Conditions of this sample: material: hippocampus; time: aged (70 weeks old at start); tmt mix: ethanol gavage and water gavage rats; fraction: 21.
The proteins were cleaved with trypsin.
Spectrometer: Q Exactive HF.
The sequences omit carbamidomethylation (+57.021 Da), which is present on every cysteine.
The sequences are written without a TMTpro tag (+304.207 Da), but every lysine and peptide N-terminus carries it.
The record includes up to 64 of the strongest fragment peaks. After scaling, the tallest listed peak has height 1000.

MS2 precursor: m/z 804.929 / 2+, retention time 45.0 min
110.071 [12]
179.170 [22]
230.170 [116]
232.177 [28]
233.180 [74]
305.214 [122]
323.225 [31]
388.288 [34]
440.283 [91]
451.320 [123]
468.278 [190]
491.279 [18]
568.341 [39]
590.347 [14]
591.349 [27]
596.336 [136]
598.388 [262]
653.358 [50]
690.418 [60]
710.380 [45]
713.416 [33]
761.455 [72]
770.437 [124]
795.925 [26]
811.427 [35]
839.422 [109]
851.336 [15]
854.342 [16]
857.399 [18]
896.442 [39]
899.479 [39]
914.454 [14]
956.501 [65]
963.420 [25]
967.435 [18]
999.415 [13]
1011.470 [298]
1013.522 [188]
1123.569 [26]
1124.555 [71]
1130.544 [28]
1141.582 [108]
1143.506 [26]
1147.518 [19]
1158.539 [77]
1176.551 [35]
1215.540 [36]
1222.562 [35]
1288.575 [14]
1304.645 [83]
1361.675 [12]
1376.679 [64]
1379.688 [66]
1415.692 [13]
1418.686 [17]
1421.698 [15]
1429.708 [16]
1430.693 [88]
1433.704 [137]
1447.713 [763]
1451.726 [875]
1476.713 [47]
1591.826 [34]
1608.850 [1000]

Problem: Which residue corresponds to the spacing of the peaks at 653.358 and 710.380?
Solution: Difference 57.022, in line with glycine (G) (residue mass 57.021).

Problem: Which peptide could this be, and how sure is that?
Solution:
  YQGGEGDFK	99%

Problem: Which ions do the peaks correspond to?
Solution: 305.214 tag ion, 440.283 a1, 451.320 y1, 468.278 b1, 568.341 a2, 596.336 b2, 598.388 y2, 653.358 b3, 710.380 b4, 713.416 y3, 770.437 y4, 795.925 parent-H2O 2+, 811.427 a5, 839.422 b5, 896.442 b6, 899.479 y5, 956.501 y6, 1011.470 b7, 1013.522 y7, 1123.569 y8-H2O, 1124.555 y8-NH3, 1130.544 a8, 1141.582 y8, 1158.539 b8, 1608.850 parent

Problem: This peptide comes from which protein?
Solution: Claudin 10 (Predicted), isoform CRA_a (Cldn10, A6HUG9), residues 264 to 272.

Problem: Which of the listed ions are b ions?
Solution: b1, b2, b3, b4, b5, b6, b7 and b8.

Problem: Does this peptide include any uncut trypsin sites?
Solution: Missed sites: 0.